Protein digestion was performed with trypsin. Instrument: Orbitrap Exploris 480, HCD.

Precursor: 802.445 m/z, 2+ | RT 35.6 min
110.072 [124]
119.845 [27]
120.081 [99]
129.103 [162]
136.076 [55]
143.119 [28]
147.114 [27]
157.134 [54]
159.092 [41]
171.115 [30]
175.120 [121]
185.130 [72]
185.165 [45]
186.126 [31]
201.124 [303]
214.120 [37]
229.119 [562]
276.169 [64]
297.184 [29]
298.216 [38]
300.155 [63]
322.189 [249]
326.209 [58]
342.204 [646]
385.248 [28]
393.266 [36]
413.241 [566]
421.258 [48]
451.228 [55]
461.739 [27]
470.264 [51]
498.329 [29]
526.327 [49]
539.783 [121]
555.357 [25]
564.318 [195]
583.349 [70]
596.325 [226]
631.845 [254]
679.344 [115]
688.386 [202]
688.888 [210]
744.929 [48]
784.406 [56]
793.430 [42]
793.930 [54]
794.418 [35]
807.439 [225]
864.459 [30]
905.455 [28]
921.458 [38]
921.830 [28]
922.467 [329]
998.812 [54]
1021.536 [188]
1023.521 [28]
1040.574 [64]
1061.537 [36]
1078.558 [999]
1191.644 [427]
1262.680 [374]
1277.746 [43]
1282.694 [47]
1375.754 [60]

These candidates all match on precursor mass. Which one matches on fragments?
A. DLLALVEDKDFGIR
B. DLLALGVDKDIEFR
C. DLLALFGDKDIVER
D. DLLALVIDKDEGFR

Answer B: DLLALGVDKDIEFR. Ion matches (b and y): 14 for A, 25 for B, 14 for C and 16 for D.

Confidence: 99%
Explained peaks:
m/z 175.12: y1
m/z 322.19: y2
m/z 451.23: y3
m/z 564.32: y4
m/z 679.34: y5
m/z 807.44: y6
m/z 922.47: y7
m/z 461.74: y7^2+
m/z 1021.54: y8
m/z 1078.56: y9
m/z 539.78: y9^2+
m/z 1191.64: y10
m/z 596.33: y10^2+
m/z 1262.68: y11
m/z 631.85: y11^2+
m/z 1375.75: y12
m/z 688.39: y12^2+
m/z 744.93: y13^2+
m/z 229.12: b2
m/z 342.20: b3
m/z 413.24: b4
m/z 526.33: b5
m/z 583.35: b6
m/z 1040.57: b10
m/z 1282.69: b12
m/z 1061.54: y9-NH3
m/z 201.12: a2
m/z 385.25: a4
m/z 498.33: a5
m/z 793.43: prec-H2O^2+
m/z 793.93: prec-NH3^2+
m/z 143.12: int LG-CO
m/z 157.13: int LA-CO
m/z 171.12: int LG
m/z 185.13: int LA
m/z 298.22: int LLA
m/z 120.08: imm(F)
m/z 688.89: y12^2+ isotope